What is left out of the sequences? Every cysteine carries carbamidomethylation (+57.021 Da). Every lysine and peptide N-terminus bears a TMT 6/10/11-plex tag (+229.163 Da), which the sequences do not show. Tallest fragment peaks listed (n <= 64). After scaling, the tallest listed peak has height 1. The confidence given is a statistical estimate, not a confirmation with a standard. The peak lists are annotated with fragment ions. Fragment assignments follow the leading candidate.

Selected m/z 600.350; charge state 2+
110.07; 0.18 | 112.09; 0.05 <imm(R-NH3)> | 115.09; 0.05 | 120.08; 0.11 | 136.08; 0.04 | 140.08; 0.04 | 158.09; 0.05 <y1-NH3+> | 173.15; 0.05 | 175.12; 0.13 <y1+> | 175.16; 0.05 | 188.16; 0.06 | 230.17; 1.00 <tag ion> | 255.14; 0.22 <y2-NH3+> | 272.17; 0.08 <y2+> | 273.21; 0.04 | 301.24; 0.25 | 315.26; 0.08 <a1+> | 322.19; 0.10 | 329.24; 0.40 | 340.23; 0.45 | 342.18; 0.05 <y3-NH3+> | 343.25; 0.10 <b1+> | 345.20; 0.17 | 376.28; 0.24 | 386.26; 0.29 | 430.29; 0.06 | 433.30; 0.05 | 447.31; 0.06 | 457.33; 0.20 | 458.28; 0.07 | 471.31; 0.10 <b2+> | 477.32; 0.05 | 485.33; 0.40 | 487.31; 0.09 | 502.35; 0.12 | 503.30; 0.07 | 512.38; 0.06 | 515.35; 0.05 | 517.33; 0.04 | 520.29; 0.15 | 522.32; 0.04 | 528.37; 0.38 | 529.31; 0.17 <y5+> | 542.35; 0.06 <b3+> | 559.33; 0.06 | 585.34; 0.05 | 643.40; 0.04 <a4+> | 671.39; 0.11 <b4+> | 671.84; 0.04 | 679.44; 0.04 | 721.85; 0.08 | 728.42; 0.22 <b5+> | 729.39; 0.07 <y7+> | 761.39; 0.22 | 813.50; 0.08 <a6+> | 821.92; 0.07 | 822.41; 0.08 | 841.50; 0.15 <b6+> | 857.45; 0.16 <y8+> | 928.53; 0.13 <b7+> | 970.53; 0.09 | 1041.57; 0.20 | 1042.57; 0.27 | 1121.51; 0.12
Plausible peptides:
#1 LQAEGLSPR | high
PTMs: only the fixed ones; Monoisotopic mass: 1198.6873 Da; Intensity explained: 35%; Order taken from the database: none

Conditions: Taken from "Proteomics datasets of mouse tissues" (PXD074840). The sample was taken from Mus musculus. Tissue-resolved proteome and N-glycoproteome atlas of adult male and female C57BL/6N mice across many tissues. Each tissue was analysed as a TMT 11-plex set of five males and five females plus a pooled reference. Experimental condition: strain: C57BL/6N; sex: male and female mixed in TMT set. enzyme=trypsin. MS instrument: Orbitrap Exploris 240 | fragmentation: HCD.